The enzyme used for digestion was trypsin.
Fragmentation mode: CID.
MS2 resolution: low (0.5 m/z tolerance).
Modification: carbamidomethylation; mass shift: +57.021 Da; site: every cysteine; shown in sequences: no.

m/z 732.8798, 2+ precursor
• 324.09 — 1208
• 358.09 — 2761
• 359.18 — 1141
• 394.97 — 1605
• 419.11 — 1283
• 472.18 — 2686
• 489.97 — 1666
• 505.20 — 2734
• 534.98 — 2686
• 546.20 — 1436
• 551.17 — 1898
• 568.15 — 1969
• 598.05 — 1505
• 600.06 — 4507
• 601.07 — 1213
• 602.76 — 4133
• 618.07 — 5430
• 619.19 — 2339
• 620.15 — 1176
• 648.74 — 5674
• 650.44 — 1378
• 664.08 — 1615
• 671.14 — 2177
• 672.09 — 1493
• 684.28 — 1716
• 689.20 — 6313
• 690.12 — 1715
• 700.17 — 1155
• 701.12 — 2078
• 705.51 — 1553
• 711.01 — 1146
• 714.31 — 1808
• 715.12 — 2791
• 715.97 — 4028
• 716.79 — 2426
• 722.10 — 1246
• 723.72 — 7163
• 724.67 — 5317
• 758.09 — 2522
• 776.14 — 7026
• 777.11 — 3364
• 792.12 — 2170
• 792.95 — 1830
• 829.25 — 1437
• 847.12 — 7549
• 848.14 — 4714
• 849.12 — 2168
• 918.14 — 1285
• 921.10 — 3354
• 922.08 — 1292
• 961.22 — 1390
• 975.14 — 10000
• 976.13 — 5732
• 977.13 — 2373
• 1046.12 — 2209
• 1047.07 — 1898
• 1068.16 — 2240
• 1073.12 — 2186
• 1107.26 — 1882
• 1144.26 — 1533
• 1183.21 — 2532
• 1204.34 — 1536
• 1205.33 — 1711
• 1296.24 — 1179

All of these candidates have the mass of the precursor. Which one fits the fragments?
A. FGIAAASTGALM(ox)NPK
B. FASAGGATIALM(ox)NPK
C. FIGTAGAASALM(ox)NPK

FIGTAGAASALM(ox)NPK, labeled C. b and y ions with a match: 7 for A, 7 for B and 14 for C.

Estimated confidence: firm, 99%
Peak identities: y3 at 358.09, y4 at 505.20, y7 at 776.14, y8 at 847.12, y9 at 918.14, y10 at 975.14, y11 at 1046.12, y13 at 1204.34, y13 2+ at 602.76, b4 at 419.11, b5 at 489.97, b12 at 1107.26, y5-H2O or b7-H2O at 600.06, y5 or b7 at 618.07, b8-H2O or y6-H2O at 671.14, y6 or b8 at 689.20, b9-H2O or y7-H2O at 758.09, b10-H2O or y8-H2O at 829.25, precursor-H2O 2+ at 723.72, y7 isotope at 777.11, y8 isotope at 848.14, y10 isotope at 976.13